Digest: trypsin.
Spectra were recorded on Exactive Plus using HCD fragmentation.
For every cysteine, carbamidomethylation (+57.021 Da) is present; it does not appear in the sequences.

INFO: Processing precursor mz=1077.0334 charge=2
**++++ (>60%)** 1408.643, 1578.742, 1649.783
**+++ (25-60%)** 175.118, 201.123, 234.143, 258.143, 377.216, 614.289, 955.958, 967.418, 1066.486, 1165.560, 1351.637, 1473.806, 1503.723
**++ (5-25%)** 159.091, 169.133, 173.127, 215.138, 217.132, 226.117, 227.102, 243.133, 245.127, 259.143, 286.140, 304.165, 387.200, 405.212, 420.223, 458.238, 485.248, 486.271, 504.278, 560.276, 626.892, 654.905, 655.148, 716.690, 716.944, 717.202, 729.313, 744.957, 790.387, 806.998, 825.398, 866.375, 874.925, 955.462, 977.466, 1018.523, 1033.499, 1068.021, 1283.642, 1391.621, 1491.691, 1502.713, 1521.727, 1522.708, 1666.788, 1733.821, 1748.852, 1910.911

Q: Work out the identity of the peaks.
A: 1408.643 = y12, 1578.742 = y14, 1649.783 = y15, 175.118 = y1, 614.289 = y4, 967.418 = y7, 1351.637 = y11, 1165.560 = y9, 1066.486 = y8, 201.123 = b2, 258.143 = b3, 1503.723 = y13-H2O, 377.216 = a4, 387.200 = b4-H2O, 866.375 = y6, 405.212 = b4, 825.398 = y15++, 173.127 = a2, 1748.852 = y16, 304.165 = int(VGF), 1521.727 = y13, 1068.021 = parent-H2O++, 485.248 = y3, 729.313 = y5, 286.140 = int(GEV), 486.271 = b5-H2O, 1391.621 = y12-NH3, 504.278 = b5, 874.925 = y16++

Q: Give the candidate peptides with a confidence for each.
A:
- TVGFVAGLGGEVVTHDEFYR, probability 0.99

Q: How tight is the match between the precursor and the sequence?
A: Error -3.1 ppm vs. calculated m/z 1077.0367.